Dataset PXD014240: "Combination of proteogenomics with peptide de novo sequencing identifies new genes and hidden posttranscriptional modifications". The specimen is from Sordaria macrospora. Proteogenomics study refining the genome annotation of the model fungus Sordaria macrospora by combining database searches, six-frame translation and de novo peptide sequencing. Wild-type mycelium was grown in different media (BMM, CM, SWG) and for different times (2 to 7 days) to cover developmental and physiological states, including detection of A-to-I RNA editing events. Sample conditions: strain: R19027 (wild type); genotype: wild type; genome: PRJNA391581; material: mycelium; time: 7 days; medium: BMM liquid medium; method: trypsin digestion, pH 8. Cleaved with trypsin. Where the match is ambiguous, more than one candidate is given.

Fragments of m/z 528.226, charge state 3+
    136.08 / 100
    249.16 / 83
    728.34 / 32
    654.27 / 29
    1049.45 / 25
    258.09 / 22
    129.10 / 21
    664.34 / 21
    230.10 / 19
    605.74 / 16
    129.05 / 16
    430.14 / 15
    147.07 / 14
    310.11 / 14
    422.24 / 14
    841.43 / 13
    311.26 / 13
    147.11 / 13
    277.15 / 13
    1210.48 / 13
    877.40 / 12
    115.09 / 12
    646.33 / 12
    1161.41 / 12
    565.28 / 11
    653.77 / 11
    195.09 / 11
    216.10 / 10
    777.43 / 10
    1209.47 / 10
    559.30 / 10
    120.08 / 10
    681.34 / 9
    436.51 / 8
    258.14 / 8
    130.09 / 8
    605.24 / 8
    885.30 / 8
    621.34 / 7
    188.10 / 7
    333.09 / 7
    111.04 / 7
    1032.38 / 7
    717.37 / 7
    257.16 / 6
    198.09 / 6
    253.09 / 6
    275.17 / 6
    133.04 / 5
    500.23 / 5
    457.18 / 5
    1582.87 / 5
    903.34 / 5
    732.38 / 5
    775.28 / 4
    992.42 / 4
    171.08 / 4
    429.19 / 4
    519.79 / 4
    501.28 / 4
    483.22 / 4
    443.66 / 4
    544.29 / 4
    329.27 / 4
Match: LYPC[Carbamidomethyl]GDC[Carbamidomethyl]ASHFQK [probable, 90%]
Mods: carbamidomethylation on C4 and carbamidomethylation on C7
Chemical formula: C68H99N19O21S2
Calculated monoisotopic mass: 1581.6704 Da
Bonds covered: 11 of 12
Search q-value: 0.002
From protein: Sulfhydryl oxidase (SMACR_08649, A0A8S8ZJK4)
Neutral mass: 1581.656 Da
Residues whose order the peaks leave open: L1-Y2
Interpreted peaks:
    136.08 / 100 Y immonium
    249.16 / 83 a2
    728.34 / 32 ?
    654.27 / 29 ?
    1049.45 / 25 y9
    258.09 / 22 PC[Carbamidomethyl] internal
    129.10 / 21 y1-H2O
    664.34 / 21 ?
    230.10 / 19 PC[Carbamidomethyl]-CO internal
    605.74 / 16 ?
    129.05 / 16 ?
    430.14 / 15 PC[Carbamidomethyl]GD internal
    147.07 / 14 ?
    310.11 / 14 ?
    422.24 / 14 y3
    841.43 / 13 ?
    311.26 / 13 ?
    147.11 / 13 y1
    277.15 / 13 b2
    1210.48 / 13 y10 13C
    877.40 / 12 y7
    115.09 / 12 ?
    646.33 / 12 y5
    1161.41 / 12 ?
    565.28 / 11 ?
    653.77 / 11 y11++
    195.09 / 11 ?
    216.10 / 10 ?
    777.43 / 10 ?
    1209.47 / 10 y10
    559.30 / 10 y4
    120.08 / 10 F immonium
    681.34 / 9 ?
    436.51 / 8 ?
    258.14 / 8 y2-NH3
    130.09 / 8 y1-NH3
    605.24 / 8 y10++
    885.30 / 8 ?
    621.34 / 7 ?
    188.10 / 7 ?
    333.09 / 7 C[Carbamidomethyl]GD internal
    111.04 / 7 ?
    1032.38 / 7 ?
    717.37 / 7 y6
    257.16 / 6 y2-H2O
    198.09 / 6 ?
    253.09 / 6 ?
    275.17 / 6 y2
    133.04 / 5 C(cam) immonium
    500.23 / 5 SHFQ internal
    457.18 / 5 ?
    1582.87 / 5 ?
    903.34 / 5 ?
    732.38 / 5 ?
    775.28 / 4 ?
    992.42 / 4 y8
    171.08 / 4 ?
    429.19 / 4 ?
    519.79 / 4 ?
    501.28 / 4 ?
    483.22 / 4 ?
    443.66 / 4 ?
    544.29 / 4 ?
    329.27 / 4 ?